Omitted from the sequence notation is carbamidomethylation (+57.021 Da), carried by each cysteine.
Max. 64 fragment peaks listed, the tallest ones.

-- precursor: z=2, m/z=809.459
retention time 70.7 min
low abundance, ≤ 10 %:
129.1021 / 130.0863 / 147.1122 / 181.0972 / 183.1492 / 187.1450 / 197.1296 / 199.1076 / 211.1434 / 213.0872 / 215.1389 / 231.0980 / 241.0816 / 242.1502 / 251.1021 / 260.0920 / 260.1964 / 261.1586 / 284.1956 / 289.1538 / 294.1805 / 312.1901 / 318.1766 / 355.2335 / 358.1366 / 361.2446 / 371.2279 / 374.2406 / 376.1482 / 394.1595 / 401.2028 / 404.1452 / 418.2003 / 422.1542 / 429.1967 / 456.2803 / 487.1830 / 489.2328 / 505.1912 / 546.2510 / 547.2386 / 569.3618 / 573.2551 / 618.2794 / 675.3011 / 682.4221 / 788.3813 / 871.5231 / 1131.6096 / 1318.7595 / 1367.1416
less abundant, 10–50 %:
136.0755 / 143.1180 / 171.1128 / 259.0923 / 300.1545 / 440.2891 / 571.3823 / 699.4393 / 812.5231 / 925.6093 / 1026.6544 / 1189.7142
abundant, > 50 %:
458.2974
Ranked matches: {"GIEEYTILQIPTLK": "confident"}
PTMs: none; Elemental formula: C75H124N16O23; Theoretical neutral mass: 1616.9025 Da; Intensity explained: 87%; Bonds covered: 12 of 13; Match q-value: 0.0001; Protein's organism: Helicobacter pylori; Neutral mass: 1616.903 Da; Order not fixed by the main ion series: G1-I2
Peaks accounted for: {"458.2974": "y4", "143.1180": "a2", "812.5231": "y7", "171.1128": "b2", "259.0923": "EE internal", "571.3823": "y5", "1026.6544": "y9", "699.4393": "y6", "300.1545": "b3", "1189.7142": "y10", "136.0755": "immonium Y", "440.2891": "y4-H2O", "925.6093": "y8", "260.1964": "y2", "242.1502": "LQ internal", "294.1805": "IPT-H2O internal", "241.0816": "EE-H2O internal", "429.1967": "b4", "355.2335": "ILQ internal", "361.2446": "y3", "147.1122": "y1", "788.3813": "b7-H2O", "312.1901": "IPT internal", "1318.7595": "y11", "211.1434": "IP internal", "199.1076": "PT internal", "183.1492": "IP-CO internal", "404.1452": "EEY-H2O internal", "129.1021": "y1-H2O", "401.2028": "a4", "215.1389": "TI internal", "675.3011": "b6-H2O", "130.0863": "y1-NH3", "422.1542": "EEY internal", "394.1595": "EYT internal", "181.0972": "PT-H2O internal", "187.1450": "TI-CO internal", "231.0980": "EE-CO internal", "456.2803": "TILQ internal", "197.1296": "TI-H2O internal"}
Likely co-fragmented peptide: DYPLMEVGIVELNK (2+), giving y3 374.2406, b3 376.1482, b4 489.2328, y8 871.5231, y10 1131.6096

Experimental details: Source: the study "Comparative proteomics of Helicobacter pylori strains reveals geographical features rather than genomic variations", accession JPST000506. Recorded for this sample: organism: Helicobacter pylori. Digest: trypsin.